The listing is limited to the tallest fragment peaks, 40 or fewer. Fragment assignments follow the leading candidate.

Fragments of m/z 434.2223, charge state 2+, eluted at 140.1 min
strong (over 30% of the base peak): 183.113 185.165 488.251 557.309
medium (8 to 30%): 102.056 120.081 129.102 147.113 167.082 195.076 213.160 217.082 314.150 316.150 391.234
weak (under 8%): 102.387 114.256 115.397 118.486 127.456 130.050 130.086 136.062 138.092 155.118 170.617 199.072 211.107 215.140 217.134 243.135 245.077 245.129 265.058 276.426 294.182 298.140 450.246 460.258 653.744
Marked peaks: 147.113 y1 | 294.182 y2 | 391.234 y3 | 213.160 b2 | 129.102 y1-H2O | 130.086 y1-NH3 | 460.258 y4-H3PO4 | 557.309 y5-H3PO4 | 185.165 a2 | 120.081 imm(F)
Best hit: VIPS[+79.9663]PFK
Match confidence: 99%
Theoretical neutral mass: 866.4303 Da
Bonds covered: 4 of 6
Source protein: Serine hydroxymethyltransferase, mitochondrial (SHMT2, P34897)
Position in protein: 263-269

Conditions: Sample from Homo sapiens. Sample conditions: health: multiple myeloma; strain: MM.1S; extract: phosphopeptide enrichment (Fe3+-IMAC). Cleaved with trypsin. For these measurements the instrument was Q Exactive Plus and fragmentation was done by HCD.